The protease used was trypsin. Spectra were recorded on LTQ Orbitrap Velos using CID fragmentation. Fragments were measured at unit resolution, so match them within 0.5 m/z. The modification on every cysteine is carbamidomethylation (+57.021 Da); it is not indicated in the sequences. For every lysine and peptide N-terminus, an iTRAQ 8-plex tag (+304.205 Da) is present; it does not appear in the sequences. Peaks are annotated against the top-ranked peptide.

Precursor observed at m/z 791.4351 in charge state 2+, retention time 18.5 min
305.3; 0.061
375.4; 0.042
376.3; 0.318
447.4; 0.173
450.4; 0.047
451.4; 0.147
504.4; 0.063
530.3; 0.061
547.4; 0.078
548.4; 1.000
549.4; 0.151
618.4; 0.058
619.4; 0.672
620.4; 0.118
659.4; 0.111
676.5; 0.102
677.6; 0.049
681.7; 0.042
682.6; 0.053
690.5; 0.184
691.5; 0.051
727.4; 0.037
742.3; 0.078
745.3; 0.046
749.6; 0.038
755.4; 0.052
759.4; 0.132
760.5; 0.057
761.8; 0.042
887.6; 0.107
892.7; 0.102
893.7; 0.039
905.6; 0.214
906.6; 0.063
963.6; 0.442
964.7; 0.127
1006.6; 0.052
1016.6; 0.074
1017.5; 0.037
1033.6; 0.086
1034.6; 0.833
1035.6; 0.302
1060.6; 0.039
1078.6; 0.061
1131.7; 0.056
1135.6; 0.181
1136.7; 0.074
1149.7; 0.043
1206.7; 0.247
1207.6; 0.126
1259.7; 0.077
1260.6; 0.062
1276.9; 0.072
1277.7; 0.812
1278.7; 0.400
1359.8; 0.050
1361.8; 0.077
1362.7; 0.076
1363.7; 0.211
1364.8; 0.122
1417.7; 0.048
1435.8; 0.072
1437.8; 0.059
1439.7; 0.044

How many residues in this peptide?
It contains 10 residues.

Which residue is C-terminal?
Lysine, K.

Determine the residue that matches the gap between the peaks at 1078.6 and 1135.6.
The separation is 57.0, consistent with glycine (G) at residue mass 57.0.

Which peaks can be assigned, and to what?
376.3 = b1, 447.4 = b2, 451.4 = y1, 504.4 = b3, 530.3 = y2-H2O, 548.4 = y2, 549.4 = y2 13C, 619.4 = b4, 620.4 = b4 13C, 659.4 = y3-H2O, 690.5 = b5, 691.5 = b5 13C, 759.4 = b6-H2O, 760.5 = b6-H2O 13C, 887.6 = b7-H2O, 892.7 = y5, 893.7 = y5 13C, 905.6 = b7, 906.6 = b7 13C, 963.6 = y6, 964.7 = y6 13C, 1006.6 = a8, 1016.6 = b8-H2O, 1034.6 = b8, 1035.6 = b8 13C, 1060.6 = y7-H2O, 1078.6 = y7, 1131.7 = b9, 1135.6 = y8, 1136.7 = y8 13C, 1206.7 = y9, 1207.6 = y9 13C

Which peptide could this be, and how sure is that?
{"AAGDASQEPK": "99%"}

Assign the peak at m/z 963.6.
Assignment for m/z 963.6: y6, i.e. the last 6 residues (ASQEPK), charge 1+.

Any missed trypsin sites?
None were missed.

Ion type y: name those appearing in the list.
y1, y2, y5, y6, y7, y8 and y9.